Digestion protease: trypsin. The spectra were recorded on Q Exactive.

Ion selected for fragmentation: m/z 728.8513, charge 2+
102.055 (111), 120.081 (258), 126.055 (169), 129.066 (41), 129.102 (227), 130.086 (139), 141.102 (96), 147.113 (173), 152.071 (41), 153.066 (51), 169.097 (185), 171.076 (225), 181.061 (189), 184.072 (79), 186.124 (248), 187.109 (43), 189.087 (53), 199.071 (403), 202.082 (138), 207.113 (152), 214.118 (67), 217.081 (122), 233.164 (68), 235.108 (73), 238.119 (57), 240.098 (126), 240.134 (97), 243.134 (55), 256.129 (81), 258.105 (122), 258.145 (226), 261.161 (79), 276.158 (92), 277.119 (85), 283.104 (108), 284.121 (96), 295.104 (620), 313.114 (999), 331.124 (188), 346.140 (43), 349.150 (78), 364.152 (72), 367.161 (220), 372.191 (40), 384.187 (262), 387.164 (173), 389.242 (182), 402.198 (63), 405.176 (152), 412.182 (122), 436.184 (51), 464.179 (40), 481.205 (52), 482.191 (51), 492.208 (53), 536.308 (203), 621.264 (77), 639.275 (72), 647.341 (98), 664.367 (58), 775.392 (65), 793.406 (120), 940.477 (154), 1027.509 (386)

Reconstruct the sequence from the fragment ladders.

Precursor m/z 728.8513, charge 2+, neutral mass 1455.688 Da.

The y ions, taken from the C-terminus, build up from water plus a proton (19.018):
y1 147.113: +128.095 = K
y2 276.158: +129.045 = E
y3 389.242: +113.084 = L/I
y4 536.308: +147.066 = F
y5 664.367: +128.059 = Q
y6 793.406: +129.039 = E
y7 940.477: +147.071 = F
y8 1027.509: +87.032 = S
Delta mass, final y ion to intact peptide (MH+): 429.19 = residues left unassigned

Series: b; read from: N-terminus; start: a proton (1.007):
b2 217.081: +216.074 = possibly C + L/I, or D + T, or E + S
b3 331.124: +114.043 = N

Joining the ladders at b 331.124 and y 1027.509: 99.07 = V

Combined: <gap 216.074>NVSFEQFLEK. These steps give only the mass of each gap. Leu and Ile weigh the same, so both are written L.

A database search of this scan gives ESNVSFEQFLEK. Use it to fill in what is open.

Gap 216.074 -> ES (216.075)
Total: 1455.688 Da calculated, 1455.688 Da from the precursor.

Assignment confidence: 0.99
Labelled peaks: 102.055 a1, 120.081 Imm-F, 129.102 y1-H2O, 130.086 y1-NH3, 147.113 y1, 169.097 int(VS-H2O), 184.072 int(SN-H2O), 186.124 int(NV-CO), 187.109 int(VS), 189.087 a2, 199.071 b2-H2O, 202.082 int(SN), 207.113 int(SF-CO), 214.118 int(NV), 217.081 b2, 233.164 int(FL-CO), 235.108 int(SF), 243.134 int(LE), 258.145 y2-H2O, 261.161 int(FL), 276.158 y2, 277.119 int(FE), 313.114 b3-H2O, 331.124 b3, 346.140 int(SFE-H2O), 364.152 int(SFE), 387.164 int(FEQ-H2O), 389.242 y3, 405.176 int(FEQ), 412.182 b4-H2O, 492.208 int(SFEQ), 536.308 y4, 647.341 y5-NH3, 664.367 y5, 775.392 y6-H2O, 793.406 y6, 940.477 y7, 1027.509 y8